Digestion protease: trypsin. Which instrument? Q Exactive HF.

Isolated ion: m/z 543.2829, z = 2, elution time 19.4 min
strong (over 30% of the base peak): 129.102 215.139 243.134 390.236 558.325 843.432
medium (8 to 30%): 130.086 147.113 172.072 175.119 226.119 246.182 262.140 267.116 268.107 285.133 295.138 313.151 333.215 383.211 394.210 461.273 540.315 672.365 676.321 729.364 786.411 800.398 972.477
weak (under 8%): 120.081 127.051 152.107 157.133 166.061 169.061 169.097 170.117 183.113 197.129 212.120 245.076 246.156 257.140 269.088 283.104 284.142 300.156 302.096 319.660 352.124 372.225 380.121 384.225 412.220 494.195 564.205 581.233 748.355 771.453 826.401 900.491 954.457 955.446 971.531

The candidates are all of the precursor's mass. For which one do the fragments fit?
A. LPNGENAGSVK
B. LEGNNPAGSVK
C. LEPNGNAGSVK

Choose B, LEGNNPAGSVK. Looking at matched b and y ions, we get 6 for A, 12 for B and 8 for C.

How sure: 0.99
Interpreted peaks:
147.113 y1
246.182 y2
333.215 y3
390.236 y4
461.273 y5
558.325 y6
672.365 y7
786.411 y8
843.432 y9
972.477 y10
243.134 b2
300.156 b3
129.102 y1-H2O
130.086 y1-NH3
372.225 y4-H2O
540.315 y6-H2O
826.401 y9-NH3
954.457 y10-H2O
955.446 y10-NH3
215.139 a2
169.097 int PA
172.072 int GN
226.119 int PAG
313.151 int PAGS
412.220 int PAGSV